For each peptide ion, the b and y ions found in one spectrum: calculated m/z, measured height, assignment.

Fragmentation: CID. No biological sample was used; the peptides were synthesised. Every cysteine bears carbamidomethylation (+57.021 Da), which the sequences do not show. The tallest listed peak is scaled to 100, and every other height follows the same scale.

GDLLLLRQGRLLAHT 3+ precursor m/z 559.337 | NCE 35
• 173.056[1] b(2)
• 257.124[1] y(2)
• 286.140[3] b(3)
• 328.162[1] y(3)
• 384.230[1] y(7)++
• 391.250[1] b(7)++
• 399.224[1] b(4)
• 448.259[1] y(8)++
• 455.279[1] b(8)++
• 512.308[1] b(5)
• 561.841[1] b(10)++
• 582.852[3] y(10)++
• 618.383[1] b(11)++
• 625.392[1] b(6)
• 639.394[7] y(11)++
• 674.925[6] b(12)++
• 695.936[11] y(12)++
• 710.431[100] y(6)
• 710.443[100] b(13)++
• 752.478[3] y(13)++
• 767.452[1] y(7)
• 778.973[33] b(14)++
• 781.493[1] b(7)
• 809.991[1] y(14)++
• 895.511[1] y(8)
• 909.552[1] b(8)
• 966.573[1] b(9)
• 1419.879[1] b(13)

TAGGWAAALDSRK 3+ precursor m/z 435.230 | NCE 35
• 147.113[1] y(1)
• 152.111[1] y(2)++
• 173.092[16] b(2)
• 195.627[1] y(3)++
• 230.114[1] b(3)
• 287.135[1] b(4)
• 303.214[1] y(2)
• 309.682[1] y(5)++
• 345.201[1] y(6)++
• 380.719[1] y(7)++
• 390.246[14] y(3)
• 416.238[4] y(8)++
• 473.214[1] b(5)
• 505.273[3] y(4)
• 509.277[2] y(9)++
• 537.788[6] y(10)++
• 544.251[2] b(6)
• 566.299[100] y(11)++
• 579.289[1] b(12)++
• 601.817[15] y(12)++
• 615.289[1] b(7)
• 618.357[1] y(5)
• 686.326[1] b(8)
• 689.394[1] y(6)
• 760.431[1] y(7)
• 831.468[1] y(8)
• 914.437[1] b(10)

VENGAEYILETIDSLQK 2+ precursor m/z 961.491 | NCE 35
• 275.171[1] y(2)
• 343.161[1] b(3)
• 388.255[4] y(3)
• 400.183[1] b(4)
• 467.248[1] y(8)++
• 471.220[1] b(5)
• 475.287[21] y(4)
• 523.790[1] y(9)++
• 580.332[1] y(10)++
• 590.314[31] y(5)
• 600.262[2] b(6)
• 703.398[22] y(6)
• 726.385[1] y(12)++
• 763.326[5] b(7)
• 790.414[1] y(14)++
• 804.446[58] y(7)
• 876.410[6] b(8)
• 933.489[63] y(8)
• 989.494[5] b(9)
• 1046.573[100] y(9)
• 1118.536[4] b(10)
• 1159.657[51] y(10)
• 1219.584[2] b(11)
• 1322.720[43] y(11)
• 1332.668[1] b(12)
• 1447.695[1] b(13)
• 1451.763[17] y(12)
• 1522.800[4] y(13)
• 1534.727[1] b(14)
• 1579.821[3] y(14)
• 1647.811[1] b(15)
• 1693.864[1] y(15)
• 1775.870[1] b(16)